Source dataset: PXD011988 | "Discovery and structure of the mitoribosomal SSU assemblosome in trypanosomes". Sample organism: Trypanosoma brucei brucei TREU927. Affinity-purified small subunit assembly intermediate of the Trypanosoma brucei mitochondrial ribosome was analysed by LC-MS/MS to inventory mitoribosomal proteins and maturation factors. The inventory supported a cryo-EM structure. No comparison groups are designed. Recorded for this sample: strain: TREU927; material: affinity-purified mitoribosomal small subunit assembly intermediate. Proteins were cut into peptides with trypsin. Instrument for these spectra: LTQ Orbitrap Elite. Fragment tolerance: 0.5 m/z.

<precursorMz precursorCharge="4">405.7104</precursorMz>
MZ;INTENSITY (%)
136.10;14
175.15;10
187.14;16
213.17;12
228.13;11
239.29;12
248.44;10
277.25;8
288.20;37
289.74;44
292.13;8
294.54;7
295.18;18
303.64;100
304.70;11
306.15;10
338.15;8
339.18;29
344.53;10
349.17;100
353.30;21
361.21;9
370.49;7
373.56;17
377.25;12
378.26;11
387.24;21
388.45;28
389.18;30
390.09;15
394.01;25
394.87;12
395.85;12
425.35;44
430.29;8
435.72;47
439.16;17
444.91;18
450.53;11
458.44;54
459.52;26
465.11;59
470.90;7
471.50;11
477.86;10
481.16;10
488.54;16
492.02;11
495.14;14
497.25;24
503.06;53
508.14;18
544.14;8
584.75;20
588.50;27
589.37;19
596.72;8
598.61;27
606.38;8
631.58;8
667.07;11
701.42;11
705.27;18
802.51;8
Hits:
1) INPNEVITLYHLR with a calcium ion in place of two protons (+37.947 Da); the site is not settled 0.90
From protein: Large ribosomal subunit protein uL15/eL18 domain-containing protein (Tb05.6E7.1030, Q57U68); Position in protein: 189-201; Organism: Trypanosoma brucei; Measured neutral mass: 1618.812 Da
Identified fragments: [(136.10, "Y immonium"), (175.15, "y1"), (228.13, "b2"), (288.20, "y2"), (294.54, "y4 2+"), (353.30, "b6 2+"), (425.35, "y3"), (439.16, "b4"), (458.44, "y7 2+"), (465.11, "y11 3+"), (503.06, "y12 3+"), (588.50, "y4"), (598.61, "b10 2+"), (606.38, "b5"), (667.07, "b11 2+"), (701.42, "y5"), (705.27, "b6"), (802.51, "y6")]